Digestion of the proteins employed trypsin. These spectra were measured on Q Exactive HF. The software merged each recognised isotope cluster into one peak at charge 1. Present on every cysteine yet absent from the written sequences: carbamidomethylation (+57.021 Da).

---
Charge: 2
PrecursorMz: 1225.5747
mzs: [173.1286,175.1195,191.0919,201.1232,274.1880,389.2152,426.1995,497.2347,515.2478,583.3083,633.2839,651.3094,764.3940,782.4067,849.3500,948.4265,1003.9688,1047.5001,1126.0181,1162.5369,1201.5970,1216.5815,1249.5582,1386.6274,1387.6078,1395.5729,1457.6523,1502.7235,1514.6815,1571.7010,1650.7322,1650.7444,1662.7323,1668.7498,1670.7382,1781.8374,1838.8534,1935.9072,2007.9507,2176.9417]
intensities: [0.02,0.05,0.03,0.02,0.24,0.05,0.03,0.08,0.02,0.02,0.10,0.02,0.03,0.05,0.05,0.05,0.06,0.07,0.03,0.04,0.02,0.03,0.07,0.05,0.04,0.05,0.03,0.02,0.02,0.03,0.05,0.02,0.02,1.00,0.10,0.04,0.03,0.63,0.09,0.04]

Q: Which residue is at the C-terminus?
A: Arginine, i.e. R.

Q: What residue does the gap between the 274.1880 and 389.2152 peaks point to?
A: Between the peaks lies a gap of 115.0272, matching aspartate (D), for which the residue mass is 115.0269.

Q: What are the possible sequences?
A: TVGADAPGLPGGAHSDVVTDEDDVR [99%]

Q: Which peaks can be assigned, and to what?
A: 173.13 -> a2, 175.12 -> y1, 201.12 -> b2, 274.19 -> y2, 389.22 -> y3, 426.20 -> b5-H2O, 497.23 -> b6-H2O, 515.25 -> b6, 633.28 -> y5, 651.31 -> b8-H2O, 764.39 -> b9-H2O, 782.41 -> b9, 849.35 -> y7, 948.43 -> y8, 1003.97 -> y20²⁺, 1047.50 -> y9, 1162.54 -> y10, 1201.60 -> b14, 1216.58 -> p-H2O²⁺, 1249.56 -> y11, 1386.63 -> y12, 1457.65 -> y13, 1502.72 -> b17, 1514.68 -> y14, 1571.70 -> y15, 1650.73 -> y16-H2O, 1668.75 -> y16, 1781.84 -> y17, 1838.85 -> y18, 1935.91 -> y19, 2176.94 -> b23

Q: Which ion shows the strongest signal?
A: The ion y16 gives the peak at m/z 1668.7498; it corresponds to the last 16 residues (PGGAHSDVVTDEDDVR), charge 1+.